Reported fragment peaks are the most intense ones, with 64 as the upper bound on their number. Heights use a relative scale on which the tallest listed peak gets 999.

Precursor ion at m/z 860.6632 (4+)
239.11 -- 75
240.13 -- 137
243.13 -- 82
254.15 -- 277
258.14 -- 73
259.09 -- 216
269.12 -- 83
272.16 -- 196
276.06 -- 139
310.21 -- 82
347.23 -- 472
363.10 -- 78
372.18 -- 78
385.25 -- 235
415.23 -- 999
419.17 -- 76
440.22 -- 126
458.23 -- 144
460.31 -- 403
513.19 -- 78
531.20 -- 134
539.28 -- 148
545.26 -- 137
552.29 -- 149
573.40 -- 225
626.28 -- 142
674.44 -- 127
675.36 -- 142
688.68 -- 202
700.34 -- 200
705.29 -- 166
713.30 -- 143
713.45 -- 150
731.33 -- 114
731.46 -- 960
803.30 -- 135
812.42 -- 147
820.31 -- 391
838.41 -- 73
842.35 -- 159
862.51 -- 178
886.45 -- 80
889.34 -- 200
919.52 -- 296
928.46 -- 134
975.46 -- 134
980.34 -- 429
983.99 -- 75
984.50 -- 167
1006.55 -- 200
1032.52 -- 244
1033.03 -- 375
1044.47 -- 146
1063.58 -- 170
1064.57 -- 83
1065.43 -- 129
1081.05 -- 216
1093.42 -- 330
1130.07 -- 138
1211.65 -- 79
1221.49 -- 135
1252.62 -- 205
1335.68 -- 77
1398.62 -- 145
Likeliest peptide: KEAESC[Carbamidomethyl]DC[Carbamidomethyl]LQGFQLTHSLGGGTGSGMGTLLISK (70%); else KEAESC[Carbamidomethyl]DC[Carbamidomethyl]LQGFQLTHSLGGGTGSGMGTLLLSK (30%)
The sequence fits with Ile and with Leu.
Precursor neutral mass: 3438.624 Da
Peak assignments for the first candidate:
731.46	y7
347.23	y3
980.34	b8
460.31	y4
820.31	b7
1093.42	b9
919.52	y9
254.15	GTL-H2O internal
385.25	GTLL internal
573.40	y5
1006.55	y10
272.16	GTL internal
862.51	y8
1063.58	y11
705.29	b6
713.45	y7-H2O
1044.47	b18-NH3++
458.23	b4
713.30	b12++
276.06	C[Carbamidomethyl]D internal
545.26	b5
240.13	b2-H2O
1221.49	b10
803.30	b7-NH3
1065.43	a9
674.44	y6
440.22	b4-H2O
363.10	SC[Carbamidomethyl]D internal
1335.68	y15
239.11	TH internal
258.14	b2

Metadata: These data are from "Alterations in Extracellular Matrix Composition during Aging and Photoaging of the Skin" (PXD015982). The sample was taken from Homo sapiens. Sample conditions: material: skin, inner arm (sun-protected); extract: cellular fraction (NaCl/CHAPS). Digestion enzyme: trypsin. Run on LTQ Orbitrap Velos.